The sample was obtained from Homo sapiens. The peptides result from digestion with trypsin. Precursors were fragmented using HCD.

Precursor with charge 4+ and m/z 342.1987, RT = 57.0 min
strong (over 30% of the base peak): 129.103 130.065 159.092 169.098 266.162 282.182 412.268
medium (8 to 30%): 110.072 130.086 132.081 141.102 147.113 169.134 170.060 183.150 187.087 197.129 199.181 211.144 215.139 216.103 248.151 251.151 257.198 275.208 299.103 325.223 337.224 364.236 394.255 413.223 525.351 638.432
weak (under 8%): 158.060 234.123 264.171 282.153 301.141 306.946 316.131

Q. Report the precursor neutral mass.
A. By the relation M = (m/z − 1.00728) × 4, M is 1364.766 Da.

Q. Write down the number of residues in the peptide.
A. Residue count: 11.

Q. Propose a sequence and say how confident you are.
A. APLMWELIHKK
Match confidence: confident

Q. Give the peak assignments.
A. 147.113 (y1); 275.208 (y2); 412.268 (y3); 525.351 (y4); 638.432 (y5); 169.098 (b2); 282.182 (b3); 413.223 (b4); 129.103 (y1-H2O); 130.086 (y1-NH3); 257.198 (y2-H2O); 394.255 (y3-H2O); 264.171 (b3-H2O); 141.102 (a2); 183.150 (int(PL-CO)); 211.144 (int(PL)); 251.151 (int(IH)); 266.162 (int(HK)); 316.131 (int(WE)); 364.236 (int(LIH)); 110.072 (imm(H)); 159.092 (imm(W))